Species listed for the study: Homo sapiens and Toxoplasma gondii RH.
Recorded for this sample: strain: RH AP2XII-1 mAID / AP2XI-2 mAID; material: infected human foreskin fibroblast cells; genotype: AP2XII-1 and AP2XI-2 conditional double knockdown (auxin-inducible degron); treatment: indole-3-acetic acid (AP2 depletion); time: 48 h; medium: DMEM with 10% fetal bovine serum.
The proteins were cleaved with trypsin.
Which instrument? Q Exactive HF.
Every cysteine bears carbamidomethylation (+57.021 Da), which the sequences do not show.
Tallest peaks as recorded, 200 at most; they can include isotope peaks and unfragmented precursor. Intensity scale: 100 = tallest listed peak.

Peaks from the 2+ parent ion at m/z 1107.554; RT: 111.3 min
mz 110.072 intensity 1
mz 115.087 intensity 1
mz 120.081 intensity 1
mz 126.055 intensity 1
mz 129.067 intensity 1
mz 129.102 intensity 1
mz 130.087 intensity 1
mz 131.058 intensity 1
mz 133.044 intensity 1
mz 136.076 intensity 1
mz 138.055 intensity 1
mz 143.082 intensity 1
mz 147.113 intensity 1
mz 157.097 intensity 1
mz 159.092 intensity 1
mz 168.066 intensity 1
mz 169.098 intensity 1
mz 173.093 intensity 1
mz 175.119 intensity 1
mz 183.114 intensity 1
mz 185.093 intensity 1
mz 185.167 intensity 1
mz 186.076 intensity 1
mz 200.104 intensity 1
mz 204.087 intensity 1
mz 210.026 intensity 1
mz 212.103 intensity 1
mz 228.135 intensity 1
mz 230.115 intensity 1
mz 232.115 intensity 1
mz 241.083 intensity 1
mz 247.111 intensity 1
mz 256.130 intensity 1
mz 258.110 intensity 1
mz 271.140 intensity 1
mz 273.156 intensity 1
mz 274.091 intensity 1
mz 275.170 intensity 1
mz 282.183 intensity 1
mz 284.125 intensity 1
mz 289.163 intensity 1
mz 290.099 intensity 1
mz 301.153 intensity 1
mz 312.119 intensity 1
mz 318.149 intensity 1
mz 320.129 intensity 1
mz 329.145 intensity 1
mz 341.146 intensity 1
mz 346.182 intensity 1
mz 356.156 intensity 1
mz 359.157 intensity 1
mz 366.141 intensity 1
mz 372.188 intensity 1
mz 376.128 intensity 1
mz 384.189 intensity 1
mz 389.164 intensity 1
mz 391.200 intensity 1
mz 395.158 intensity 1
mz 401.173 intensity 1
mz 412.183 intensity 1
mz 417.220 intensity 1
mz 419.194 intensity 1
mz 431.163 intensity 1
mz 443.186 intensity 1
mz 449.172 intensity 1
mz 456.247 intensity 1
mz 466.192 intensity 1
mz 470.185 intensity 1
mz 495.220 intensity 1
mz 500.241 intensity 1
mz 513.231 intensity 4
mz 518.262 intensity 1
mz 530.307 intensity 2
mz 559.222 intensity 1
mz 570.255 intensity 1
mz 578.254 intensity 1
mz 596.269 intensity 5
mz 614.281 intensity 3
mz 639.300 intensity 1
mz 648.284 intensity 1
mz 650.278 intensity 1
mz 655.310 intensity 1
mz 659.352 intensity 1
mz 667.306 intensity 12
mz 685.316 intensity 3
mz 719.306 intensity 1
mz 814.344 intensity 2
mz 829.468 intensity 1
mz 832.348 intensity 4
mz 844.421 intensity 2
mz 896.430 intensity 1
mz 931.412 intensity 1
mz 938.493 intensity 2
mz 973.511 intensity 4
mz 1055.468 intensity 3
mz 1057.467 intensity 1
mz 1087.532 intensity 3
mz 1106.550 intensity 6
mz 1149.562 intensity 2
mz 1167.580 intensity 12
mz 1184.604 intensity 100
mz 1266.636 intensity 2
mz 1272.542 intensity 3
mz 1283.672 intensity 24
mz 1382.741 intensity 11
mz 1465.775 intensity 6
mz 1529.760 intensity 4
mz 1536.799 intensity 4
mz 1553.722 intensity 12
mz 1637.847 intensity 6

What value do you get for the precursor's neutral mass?
Computed: 2213.093 Da. Method: (m/z − 1.00728) × 2.

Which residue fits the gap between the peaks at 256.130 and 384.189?
They sit 128.059 apart, and that matches glutamine (Q) (residue mass 128.059).

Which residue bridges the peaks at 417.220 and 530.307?
With a residue mass of 113.084, leucine or isoleucine (L/I) matches the gap of 113.087.

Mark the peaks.
175.119 is y1 +R | 289.163 is y2 +N | 417.220 is y3 +Q | 530.307 is y4 +L | 659.352 is y5 +E | 973.511 is y9 | 1184.604 is y11 +PN | 1283.672 is y12 +V | 1382.741 is y13 +V | 1529.760 is y14 +M[Oxidation] | 185.093 is b2 +[Acetyl]-AA | 256.130 is b3 +A | 384.189 is b4 +Q | 513.231 is b5 +E | 614.281 is b6 +T | 685.316 is b7 +A | 832.348 is b8 +M[Oxidation] | 931.412 is b9 +V | 1167.580 is y11-NH3 | 1266.636 is y12-NH3 | 1465.775 is y14-CH4SO | 495.220 is b5-H2O | 596.269 is b6-H2O | 667.306 is b7-H2O | 814.344 is b8-H2O | 157.097 is a2 | 228.135 is a3 | 115.087 is internal AA-CO | 143.082 is internal AA | 173.093 is internal TA | 200.104 is internal AQ | 212.103 is internal PN | 230.115 is internal QE-CO | 247.111 is internal M[Oxidation]V | 258.110 is internal QE | 271.140 is internal AAQ | 318.149 is internal AM[Oxidation]V | 320.129 is internal TAM[Oxidation] | 329.145 is internal AQE | 341.146 is internal QET-H2O | 346.182 is internal M[Oxidation]VV | 356.156 is internal PNGS | 359.157 is internal QET | 419.194 is internal TAM[Oxidation]V | 449.172 is internal ETAM[Oxidation]

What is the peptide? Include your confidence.
* [Acetyl]-AAAQETAM[Oxidation]VVPNGSGLELQNR [0.90]

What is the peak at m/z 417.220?
The ion observed at m/z 417.220 is y3. It represents the last 3 residues (QNR), charge 1+.

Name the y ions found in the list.
y1, y2, y3, y4, y5, y9, y11, y12, y13 and y14.